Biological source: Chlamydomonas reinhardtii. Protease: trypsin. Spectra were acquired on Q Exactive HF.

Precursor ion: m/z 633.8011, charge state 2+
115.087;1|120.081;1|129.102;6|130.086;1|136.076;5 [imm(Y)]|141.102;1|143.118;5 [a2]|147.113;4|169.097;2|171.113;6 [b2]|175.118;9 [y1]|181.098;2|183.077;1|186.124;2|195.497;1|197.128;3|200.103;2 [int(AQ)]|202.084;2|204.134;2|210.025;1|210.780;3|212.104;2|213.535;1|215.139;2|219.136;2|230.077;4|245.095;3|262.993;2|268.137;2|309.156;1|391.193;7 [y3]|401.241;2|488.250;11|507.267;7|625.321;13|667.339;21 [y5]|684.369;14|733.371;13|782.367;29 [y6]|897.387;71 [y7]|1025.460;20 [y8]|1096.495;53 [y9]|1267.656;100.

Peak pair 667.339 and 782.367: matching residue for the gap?
Peak-to-peak difference 115.028; matches aspartate (D), residue mass 115.027.

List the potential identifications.
AVAQDDYLSER, confident

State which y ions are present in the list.
y1, y3, y5, y6, y7, y8 and y9.